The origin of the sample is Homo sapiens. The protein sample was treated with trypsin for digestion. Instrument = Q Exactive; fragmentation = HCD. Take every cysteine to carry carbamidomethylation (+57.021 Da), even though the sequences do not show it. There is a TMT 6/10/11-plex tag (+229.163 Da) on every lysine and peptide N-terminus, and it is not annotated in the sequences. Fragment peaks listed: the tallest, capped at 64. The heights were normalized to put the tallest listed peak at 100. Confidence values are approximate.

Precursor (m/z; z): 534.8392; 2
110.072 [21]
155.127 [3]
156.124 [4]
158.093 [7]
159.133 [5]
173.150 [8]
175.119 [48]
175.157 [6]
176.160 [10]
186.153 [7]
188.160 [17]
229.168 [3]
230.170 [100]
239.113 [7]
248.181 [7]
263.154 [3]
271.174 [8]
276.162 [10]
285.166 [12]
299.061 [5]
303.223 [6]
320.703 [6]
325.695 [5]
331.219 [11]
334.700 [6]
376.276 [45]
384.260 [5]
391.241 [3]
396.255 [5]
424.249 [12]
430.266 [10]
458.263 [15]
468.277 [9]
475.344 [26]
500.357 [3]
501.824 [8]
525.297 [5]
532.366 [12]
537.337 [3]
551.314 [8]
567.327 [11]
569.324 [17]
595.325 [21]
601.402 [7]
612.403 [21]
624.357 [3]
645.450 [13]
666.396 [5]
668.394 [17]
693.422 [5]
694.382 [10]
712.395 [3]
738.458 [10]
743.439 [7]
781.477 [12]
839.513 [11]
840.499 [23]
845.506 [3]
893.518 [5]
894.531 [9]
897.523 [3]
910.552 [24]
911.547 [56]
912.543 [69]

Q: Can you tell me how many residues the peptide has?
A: Length: 7 residues.

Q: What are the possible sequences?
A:
1. THTVLLR [0.99]

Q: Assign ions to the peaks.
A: y1+ = 175.119; y4+ = 500.357; y5+ = 601.402; y6+ = 738.458; b1+ = 331.219; b2+ = 468.277; b3+ = 569.324; b4+ = 668.394; b4++ = 334.700; b5+ = 781.477; b5++ = 391.241; y1-NH3+ = 158.093; y2-NH3+ = 271.174; y3-NH3+ = 384.260; b3-H2O+ = 551.314; b4-H2O++ = 325.695; a1+ = 303.223; imm. H = 110.072; whole tag = 230.170

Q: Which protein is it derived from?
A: Thrombospondin-3 (THBS3, P49746), residues 122 to 128.

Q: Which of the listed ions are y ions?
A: y1, y4, y5 and y6.

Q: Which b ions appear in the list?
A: b1, b2, b3, b4 and b5.